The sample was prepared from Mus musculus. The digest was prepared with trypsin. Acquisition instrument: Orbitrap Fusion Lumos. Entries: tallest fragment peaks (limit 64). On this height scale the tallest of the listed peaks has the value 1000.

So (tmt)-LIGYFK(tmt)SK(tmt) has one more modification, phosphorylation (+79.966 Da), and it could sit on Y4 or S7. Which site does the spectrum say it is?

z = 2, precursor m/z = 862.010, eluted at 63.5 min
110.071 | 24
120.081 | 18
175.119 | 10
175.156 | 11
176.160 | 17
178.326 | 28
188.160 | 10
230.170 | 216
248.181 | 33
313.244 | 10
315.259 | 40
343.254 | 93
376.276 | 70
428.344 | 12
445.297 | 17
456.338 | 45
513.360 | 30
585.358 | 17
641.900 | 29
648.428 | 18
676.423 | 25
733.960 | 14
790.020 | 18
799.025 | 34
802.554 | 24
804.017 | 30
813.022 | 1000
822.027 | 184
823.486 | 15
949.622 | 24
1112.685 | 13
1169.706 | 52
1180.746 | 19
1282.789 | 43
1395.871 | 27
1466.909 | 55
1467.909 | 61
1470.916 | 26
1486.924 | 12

The fragment evidence, b4 at 676.423, b5 at 823.486 and b6 at 1180.746, agrees with S7 but not with Y4. It is on S7, making the peptide (tmt)-LIGYFK(tmt)S(ph)K(tmt).

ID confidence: 0.99
Fragment assignments: p-98^2 813.022 | tag ion 230.170 | b1 343.254 | y1 376.276 | y6-98 1169.706 | b2 456.338 | y7-98 1282.789 | a1 315.259 | b3 513.360 | y7-98^2 641.900 | b4 676.423 | y3-98 802.554 | y4-98 949.622 | b6 1180.746 | a4 648.428 | F immonium 120.081 | y6-98^2 585.358 | y2-98 445.297 | b5 823.486 | y5-98 1112.685 | a2 428.344